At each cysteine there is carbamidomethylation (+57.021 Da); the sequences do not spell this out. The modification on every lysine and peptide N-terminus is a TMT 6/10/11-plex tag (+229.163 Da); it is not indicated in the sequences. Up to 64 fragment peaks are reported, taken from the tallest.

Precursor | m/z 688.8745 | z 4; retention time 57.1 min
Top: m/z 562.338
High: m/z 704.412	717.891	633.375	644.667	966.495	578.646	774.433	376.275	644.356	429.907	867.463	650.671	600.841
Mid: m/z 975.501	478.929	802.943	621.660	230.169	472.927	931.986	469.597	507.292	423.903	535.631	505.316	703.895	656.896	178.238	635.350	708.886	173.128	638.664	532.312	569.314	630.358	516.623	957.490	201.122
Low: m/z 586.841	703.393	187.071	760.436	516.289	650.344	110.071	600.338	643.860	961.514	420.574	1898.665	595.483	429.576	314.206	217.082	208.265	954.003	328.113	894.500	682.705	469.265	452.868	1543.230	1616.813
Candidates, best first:
1. EKYPSHSFIGEESVAAGEK, probability 99%
Modified residues: only the fixed ones
Chemical formula: C115[13C]12H197N26[15N]3O38
Theoretical neutral mass: 2751.4688 Da
Bond coverage: 14 of 18
Source protein: Inositol-1-monophosphatase (IMPA1, A0ABI7W7E2)
Residues: 100-118
Organism: Felis catus
Measured neutral mass: 2751.469 Da
Labelled peaks: y1 (376.275), y2 (505.316), y3 (562.338), y4 (633.375), y5 (704.412), b5^2+ (532.312), b6^2+ (600.841), b7^2+ (644.356), b7^3+ (429.907), b8^2+ (717.891), b8^3+ (478.929), b9^2+ (774.433), b9^3+ (516.623), b10^2+ (802.943), b10^3+ (535.631), b11^2+ (867.463), b11^3+ (578.646), b12^2+ (931.986), b12^3+ (621.660), b13^2+ (975.501), b13^3+ (650.671), b7-H2O^2+ (635.350), b8-H2O^2+ (708.886), b13-H2O^2+ (966.495), internal GE (187.071), internal ES (217.082), H immonium (110.071), intact tag (230.169)

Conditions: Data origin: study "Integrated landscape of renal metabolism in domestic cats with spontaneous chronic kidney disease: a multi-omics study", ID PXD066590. Sample species: Felis catus. The proteins had been digested by trypsin. Data acquired on Orbitrap Fusion Lumos.